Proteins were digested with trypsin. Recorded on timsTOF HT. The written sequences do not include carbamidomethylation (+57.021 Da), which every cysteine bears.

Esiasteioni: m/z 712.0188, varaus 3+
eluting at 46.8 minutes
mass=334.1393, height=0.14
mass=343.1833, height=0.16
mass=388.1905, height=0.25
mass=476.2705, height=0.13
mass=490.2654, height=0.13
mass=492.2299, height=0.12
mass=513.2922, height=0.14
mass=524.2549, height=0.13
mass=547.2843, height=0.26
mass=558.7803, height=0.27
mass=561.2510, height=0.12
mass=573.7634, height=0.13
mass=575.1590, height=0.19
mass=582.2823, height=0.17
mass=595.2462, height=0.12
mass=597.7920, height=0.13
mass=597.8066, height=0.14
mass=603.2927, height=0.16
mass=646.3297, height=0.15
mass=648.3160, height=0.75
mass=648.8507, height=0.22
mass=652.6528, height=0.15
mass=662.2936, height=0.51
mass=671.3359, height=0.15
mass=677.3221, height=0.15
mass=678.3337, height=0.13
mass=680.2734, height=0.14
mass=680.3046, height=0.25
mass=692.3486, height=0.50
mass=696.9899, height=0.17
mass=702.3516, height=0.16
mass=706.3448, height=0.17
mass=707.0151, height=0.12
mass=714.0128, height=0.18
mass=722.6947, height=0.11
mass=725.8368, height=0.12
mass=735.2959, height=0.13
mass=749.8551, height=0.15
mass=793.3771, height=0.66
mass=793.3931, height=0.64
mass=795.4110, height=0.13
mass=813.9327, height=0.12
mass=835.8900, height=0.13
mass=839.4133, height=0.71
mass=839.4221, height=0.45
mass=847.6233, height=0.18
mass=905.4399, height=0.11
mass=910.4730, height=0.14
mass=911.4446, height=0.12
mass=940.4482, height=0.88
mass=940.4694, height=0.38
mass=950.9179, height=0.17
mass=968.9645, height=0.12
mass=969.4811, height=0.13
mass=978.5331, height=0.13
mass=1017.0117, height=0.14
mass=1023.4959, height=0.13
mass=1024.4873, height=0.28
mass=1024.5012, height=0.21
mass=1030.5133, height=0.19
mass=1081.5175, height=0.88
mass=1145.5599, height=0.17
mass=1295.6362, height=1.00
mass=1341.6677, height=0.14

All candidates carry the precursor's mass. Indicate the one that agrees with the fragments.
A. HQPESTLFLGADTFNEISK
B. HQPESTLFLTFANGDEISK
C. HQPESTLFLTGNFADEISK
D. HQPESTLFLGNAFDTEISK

Final answer: D, HQPESTLFLGNAFDTEISK.

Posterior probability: 99%
Annotation:
y4	476.2705
y6	692.3486
y7	839.4133
y9	1024.5012
y10	1081.5175
y11 2+	597.8066
y12	1341.6677
y12 2+	671.3359
b4	492.2299
b6	680.3046
b7	793.3771
b8	940.4482
b12	1295.6362
b12 2+	648.3160
b5-H2O	561.2510
b6-H2O	662.2936
b7-H2O 2+	388.1905
precursor-NH3 3+	706.3448
AFD internal	334.1393